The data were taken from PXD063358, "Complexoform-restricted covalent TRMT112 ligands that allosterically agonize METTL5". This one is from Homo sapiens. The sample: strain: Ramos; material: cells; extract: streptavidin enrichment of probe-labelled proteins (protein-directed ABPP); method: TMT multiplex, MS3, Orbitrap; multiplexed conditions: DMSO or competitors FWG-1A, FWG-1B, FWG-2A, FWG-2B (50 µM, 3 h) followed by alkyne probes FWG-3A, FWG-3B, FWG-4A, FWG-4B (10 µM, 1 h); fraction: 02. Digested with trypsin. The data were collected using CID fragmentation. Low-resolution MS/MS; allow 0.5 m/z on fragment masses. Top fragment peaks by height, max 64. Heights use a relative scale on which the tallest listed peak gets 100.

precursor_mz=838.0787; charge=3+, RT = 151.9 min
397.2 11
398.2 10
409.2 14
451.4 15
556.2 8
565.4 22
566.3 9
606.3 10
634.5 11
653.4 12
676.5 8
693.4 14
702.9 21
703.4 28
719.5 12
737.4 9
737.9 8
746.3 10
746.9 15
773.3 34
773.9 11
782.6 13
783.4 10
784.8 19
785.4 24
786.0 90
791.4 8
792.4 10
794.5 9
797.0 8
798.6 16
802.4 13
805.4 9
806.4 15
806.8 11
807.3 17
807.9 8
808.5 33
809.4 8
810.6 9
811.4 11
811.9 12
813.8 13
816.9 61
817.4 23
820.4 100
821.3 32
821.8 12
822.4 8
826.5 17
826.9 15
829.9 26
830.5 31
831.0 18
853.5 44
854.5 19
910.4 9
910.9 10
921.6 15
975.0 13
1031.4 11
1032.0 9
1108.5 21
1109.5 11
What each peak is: 451.4 y1 +K[+304.2071], 565.4 y2 +N, 693.4 y3 +Q, 808.5 y4 +D, 921.6 y5 +L, 830.5 y12^2+, 653.4 b8, 853.5 b10 +AE, 1108.5 b13 +PAS, 910.4 b19^2+, 1031.4 b21^2+ +QN, 676.5 y3-17, 791.4 y4-17, 566.3 y2 iso1, 809.4 y4 iso1, 854.5 b10 iso1, 1109.5 b13 iso1
Matches:
1. SGGSGHAVAEPASPEQELDQNK[+304.2071]	probable
Calculated mass: 2511.2162 Da; Intensity explained: 25%; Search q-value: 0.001; Precursor neutral mass: 2511.214 Da; Stretches of unproven order: S1-V8, A9-E10, P11-S13, P14-E17